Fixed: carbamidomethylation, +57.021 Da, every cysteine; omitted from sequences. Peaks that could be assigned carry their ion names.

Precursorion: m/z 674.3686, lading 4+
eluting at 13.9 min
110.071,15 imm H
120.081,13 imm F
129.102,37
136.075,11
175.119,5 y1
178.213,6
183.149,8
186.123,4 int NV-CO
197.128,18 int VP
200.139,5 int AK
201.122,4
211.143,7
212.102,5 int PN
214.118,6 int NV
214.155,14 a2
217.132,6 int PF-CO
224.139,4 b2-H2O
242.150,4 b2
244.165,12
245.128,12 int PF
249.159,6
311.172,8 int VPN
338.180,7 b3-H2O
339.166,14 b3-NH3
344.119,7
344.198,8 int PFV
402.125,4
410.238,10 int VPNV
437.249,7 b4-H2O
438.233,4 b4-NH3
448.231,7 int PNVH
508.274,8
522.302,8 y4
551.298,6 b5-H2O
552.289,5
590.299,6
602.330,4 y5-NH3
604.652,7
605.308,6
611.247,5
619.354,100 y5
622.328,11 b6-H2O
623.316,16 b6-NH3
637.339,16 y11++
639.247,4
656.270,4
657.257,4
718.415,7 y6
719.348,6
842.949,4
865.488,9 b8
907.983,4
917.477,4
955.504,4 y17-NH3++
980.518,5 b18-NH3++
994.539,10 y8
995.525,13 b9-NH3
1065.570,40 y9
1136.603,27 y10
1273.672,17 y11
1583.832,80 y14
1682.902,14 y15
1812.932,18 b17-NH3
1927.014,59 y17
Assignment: QLNVNAKPFVPNVHAAEFVPSFLR
Probability correct: 99%
Other candidates: -
Modified residues: none
Theoretical neutral mass: 2693.4442 Da
Precursor error: +0.4 ppm
Intensity explained: 79%
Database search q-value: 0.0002
Order not fixed by the main ion series: Q1-L2, N3-K7, P11-V13, E17-F18, S21-L23

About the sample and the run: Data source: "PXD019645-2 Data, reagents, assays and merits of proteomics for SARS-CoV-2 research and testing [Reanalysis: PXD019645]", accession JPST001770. Proteins were digested with trypsin. What were the spectra measured on? Orbitrap Fusion Lumos.